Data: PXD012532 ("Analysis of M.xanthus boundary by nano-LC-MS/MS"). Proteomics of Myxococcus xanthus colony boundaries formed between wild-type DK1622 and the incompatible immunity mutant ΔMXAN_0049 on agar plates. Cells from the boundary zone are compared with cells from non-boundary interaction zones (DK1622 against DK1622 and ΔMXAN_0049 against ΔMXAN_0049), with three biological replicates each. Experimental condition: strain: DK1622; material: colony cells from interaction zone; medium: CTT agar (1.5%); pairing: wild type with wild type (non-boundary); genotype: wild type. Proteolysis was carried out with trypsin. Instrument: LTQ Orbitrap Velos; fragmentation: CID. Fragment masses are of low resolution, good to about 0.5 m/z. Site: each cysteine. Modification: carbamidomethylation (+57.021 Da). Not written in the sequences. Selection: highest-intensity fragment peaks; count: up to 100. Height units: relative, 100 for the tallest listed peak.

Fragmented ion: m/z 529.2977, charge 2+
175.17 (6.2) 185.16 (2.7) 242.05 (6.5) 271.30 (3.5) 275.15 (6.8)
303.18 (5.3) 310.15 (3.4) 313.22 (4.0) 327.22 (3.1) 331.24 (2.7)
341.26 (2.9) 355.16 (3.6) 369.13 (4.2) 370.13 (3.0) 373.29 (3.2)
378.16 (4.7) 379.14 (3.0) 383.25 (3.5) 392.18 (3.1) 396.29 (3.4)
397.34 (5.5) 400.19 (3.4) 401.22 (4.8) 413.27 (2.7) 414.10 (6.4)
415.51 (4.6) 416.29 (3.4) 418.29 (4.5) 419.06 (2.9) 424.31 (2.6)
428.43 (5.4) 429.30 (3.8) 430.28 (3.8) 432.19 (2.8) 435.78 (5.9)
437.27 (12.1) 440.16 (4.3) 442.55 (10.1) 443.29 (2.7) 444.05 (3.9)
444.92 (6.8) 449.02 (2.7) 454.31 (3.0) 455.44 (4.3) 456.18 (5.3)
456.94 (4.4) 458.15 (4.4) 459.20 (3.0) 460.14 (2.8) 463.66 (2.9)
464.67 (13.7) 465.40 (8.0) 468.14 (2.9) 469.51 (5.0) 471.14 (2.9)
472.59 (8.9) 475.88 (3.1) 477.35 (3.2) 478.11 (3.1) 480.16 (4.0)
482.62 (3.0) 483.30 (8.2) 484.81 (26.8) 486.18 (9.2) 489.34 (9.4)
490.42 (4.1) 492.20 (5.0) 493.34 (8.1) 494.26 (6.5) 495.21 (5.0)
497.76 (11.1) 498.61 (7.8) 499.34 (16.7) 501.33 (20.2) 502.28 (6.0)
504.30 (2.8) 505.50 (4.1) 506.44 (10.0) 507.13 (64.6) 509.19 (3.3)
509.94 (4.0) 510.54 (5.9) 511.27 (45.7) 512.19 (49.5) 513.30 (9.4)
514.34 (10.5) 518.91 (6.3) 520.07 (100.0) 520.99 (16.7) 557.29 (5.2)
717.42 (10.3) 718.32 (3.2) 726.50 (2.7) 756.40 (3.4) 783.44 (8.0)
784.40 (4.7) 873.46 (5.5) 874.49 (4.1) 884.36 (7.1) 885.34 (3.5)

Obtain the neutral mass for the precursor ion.
The calculation (m/z − 1.00728) × 2 returns 1056.581 Da.

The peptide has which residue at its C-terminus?
Lysine (K).

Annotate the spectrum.
275.15 = y2; 501.33 = y4; 717.42 = y6; 873.46 = y8; 437.27 = y8^2; 185.16 = b2; 341.26 = b4; 557.29 = b6; 783.44 = b8; 483.30 = y4-18; 424.31 = b5-18; 313.22 = a4; 520.07 = precursor-18^2; 502.28 = y4+i; 718.32 = y6+i; 784.40 = b8+i

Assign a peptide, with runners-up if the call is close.
LAGVTDPEKK
Match probability: 99%

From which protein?
GMP synthase [glutamine-hydrolyzing] (guaA, Q1D5W6), residues 291 to 300.

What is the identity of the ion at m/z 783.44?
m/z: 783.44 | Ion: b8 | Description: the first 8 residues (LAGVTDPE), charge 1+